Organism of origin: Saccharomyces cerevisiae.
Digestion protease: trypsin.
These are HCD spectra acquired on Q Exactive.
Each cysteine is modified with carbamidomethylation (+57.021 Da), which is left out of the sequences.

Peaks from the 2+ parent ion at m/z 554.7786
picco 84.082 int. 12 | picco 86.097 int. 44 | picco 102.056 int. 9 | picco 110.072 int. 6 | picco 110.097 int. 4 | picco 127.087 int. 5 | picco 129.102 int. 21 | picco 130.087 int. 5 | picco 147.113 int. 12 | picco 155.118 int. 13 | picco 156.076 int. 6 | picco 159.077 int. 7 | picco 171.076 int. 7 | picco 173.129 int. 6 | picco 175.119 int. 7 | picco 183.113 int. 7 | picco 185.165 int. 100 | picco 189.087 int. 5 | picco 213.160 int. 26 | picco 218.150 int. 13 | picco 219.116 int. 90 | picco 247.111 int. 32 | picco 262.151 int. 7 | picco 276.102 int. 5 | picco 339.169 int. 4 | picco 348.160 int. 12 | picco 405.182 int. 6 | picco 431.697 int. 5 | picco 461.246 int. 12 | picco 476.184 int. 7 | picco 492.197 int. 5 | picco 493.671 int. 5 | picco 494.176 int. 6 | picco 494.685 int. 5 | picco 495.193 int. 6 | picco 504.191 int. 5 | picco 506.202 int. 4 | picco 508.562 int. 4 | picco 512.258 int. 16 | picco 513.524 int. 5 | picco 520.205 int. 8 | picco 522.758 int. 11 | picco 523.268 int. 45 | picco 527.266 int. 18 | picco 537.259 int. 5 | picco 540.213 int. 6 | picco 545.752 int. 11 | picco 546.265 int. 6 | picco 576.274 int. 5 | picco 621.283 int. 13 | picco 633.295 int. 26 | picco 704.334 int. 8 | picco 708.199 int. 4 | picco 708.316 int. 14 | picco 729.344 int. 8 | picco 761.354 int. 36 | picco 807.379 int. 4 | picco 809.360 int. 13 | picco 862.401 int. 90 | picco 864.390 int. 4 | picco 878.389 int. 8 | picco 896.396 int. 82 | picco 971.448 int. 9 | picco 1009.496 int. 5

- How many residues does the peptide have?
  Length: 11 residues.

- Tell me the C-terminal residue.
  Lysine (K).

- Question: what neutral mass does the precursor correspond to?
  1107.543 Da, the result of (m/z minus 1.00728) times 2.

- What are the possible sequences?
  * VISTSGSNSEK, probability 99%

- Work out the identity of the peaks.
  y(1): 147.113
y(6): 621.283
y(7): 708.316
y(8): 809.360
y(8)++: 405.182
y(9): 896.396
b(2): 213.160
y(1)-H2O: 129.102
y(1)-NH3: 130.087
y(9)-H2O: 878.389
b(8)-NH3: 729.344
a(2): 185.165
precursor-NH3++: 546.265
Imm-K-NH3: 84.082
Imm-L/I: 86.097
Imm-E: 102.056

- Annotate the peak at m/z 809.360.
  At m/z 809.360 the ion is y(8), which denotes the last 8 residues (TSGSNSEK), charge 1+.